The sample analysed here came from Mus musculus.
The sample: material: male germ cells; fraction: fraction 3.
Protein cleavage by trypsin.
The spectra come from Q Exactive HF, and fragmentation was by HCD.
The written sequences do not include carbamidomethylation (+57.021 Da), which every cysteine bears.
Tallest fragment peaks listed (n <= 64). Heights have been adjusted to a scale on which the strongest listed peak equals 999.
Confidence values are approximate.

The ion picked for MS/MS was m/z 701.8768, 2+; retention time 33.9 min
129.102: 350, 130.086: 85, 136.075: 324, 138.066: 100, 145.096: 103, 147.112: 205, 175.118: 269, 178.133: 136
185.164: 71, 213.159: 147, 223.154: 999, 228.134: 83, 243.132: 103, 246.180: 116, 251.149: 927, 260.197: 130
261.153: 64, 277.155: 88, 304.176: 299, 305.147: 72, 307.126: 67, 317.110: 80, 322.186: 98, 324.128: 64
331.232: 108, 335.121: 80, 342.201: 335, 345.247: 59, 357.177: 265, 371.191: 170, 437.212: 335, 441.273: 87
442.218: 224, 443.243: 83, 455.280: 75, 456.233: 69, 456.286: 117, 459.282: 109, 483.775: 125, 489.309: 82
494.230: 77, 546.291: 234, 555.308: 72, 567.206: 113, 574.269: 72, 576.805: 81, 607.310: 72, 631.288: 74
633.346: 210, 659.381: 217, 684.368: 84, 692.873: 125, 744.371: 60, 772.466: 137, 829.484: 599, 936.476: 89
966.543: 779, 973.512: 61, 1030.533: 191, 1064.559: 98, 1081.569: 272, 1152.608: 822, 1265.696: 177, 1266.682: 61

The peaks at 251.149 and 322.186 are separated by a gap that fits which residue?
A residue mass of 71.037, that of alanine (A), matches the observed gap of 71.037.

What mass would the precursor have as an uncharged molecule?
Result 1401.739 Da; calc: (m/z − 1.00728) × 2.

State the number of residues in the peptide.
It has 13 residues.

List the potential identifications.
HLADHGLLSGVQR
Match confidence: confident

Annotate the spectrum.
y1: 175.118
a2: 223.154
VQ internal: 228.134
b2: 251.149
b3-H2O: 304.176
b3: 322.186
ADH internal: 324.128
b4: 437.212
y9²⁺: 483.775
y5: 546.291
b5: 574.269
y11²⁺: 576.805
b6: 631.288
y12²⁺: 633.346
y6: 659.381
parent-H2O²⁺: 692.873
b7: 744.371
y7: 772.466
y8: 829.484
y9: 966.543
y10: 1081.569
y11: 1152.608
y12: 1265.696

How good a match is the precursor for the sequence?
Calculated m/z 701.8811 implies an error of -6.2 ppm.

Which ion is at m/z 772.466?
The signal at m/z 772.466 corresponds to y7, namely the last 7 residues (LLSGVQR), charge 1+.

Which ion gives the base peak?
The peak at m/z 223.154 is a2: the first 2 residues (HL), charge 1+, minus CO.